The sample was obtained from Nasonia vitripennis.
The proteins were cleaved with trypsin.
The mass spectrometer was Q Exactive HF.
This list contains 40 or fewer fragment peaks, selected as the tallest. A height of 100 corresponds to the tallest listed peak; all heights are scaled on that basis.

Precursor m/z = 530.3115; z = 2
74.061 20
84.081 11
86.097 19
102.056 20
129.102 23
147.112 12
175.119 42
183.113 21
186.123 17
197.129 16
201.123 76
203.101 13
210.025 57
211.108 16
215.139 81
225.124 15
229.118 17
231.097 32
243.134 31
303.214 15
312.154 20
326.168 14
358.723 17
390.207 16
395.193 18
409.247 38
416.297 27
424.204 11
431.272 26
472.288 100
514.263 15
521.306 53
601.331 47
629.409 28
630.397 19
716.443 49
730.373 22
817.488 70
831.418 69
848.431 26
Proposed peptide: ELTSVVQKR, 99%
Modified residues: none
Calculated mass: 1058.6084 Da
Cleavages seen: 6 of 8
Protein match: 40S ribosomal protein S3 (100114225, A0A7M7GAL4)
Location: 69-77
Residues the ladder does not order: E1-L2
Annotation:
* 215.139 = a2
* 817.488 = y7
* 521.306 = precursor-H2O++
* 716.443 = y6
* 175.119 = y1
* 409.247 = y7++
* 243.134 = b2
* 629.409 = y5
* 431.272 = y3
* 102.056 = a1
* 74.061 = imm T
* 86.097 = imm L/I
* 358.723 = y6++
* 303.214 = y2
* 225.124 = b2-H2O
* 326.168 = b3-H2O
* 84.081 = imm K-NH3
Probably mixed in: EVTEEPVTR (2+, m/z 530.27): b2 229.118, y4 472.288, y5 601.331, y6 730.373, y7 831.418